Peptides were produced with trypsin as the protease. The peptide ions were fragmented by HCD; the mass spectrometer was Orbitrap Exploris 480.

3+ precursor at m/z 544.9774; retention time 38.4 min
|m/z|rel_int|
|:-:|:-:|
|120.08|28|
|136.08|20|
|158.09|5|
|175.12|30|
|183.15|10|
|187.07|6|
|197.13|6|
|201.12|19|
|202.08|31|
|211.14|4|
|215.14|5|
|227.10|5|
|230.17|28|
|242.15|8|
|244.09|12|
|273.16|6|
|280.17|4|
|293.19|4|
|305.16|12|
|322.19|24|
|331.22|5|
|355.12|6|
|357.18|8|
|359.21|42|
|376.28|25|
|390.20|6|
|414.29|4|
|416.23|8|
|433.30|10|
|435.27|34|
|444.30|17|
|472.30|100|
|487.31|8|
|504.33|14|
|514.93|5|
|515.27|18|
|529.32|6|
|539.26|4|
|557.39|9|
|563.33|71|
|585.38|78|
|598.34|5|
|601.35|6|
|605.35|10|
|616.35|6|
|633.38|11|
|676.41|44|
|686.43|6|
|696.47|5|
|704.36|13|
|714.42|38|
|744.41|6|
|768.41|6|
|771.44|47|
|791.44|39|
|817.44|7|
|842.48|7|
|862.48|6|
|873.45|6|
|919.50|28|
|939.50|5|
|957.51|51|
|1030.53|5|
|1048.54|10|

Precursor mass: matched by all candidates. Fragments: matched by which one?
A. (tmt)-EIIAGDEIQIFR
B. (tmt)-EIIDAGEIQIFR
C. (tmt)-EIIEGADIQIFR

(C)
Matches among the b and y ions: 10 for A, 12 for B and 16 for C.

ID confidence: secure, 99%
Identified fragments:
472.30: b2
585.38: b3
563.33: y4
957.51: b7
771.44: b5
676.41: y5
359.21: b1
791.44: y6
714.42: b4
435.27: y3
175.12: y1
919.50: y8
120.08: imm(F)
230.17: whole tag
322.19: y2
444.30: a2
244.09: GAD internal
305.16: y2-NH3
1048.54: y9
557.39: a3
242.15: IQ internal
357.18: DIQ internal
842.48: b6
862.48: y7
187.07: EG internal
686.43: a4
939.50: b7-H2O
331.22: a1
158.09: y1-NH3
1030.53: y9-H2O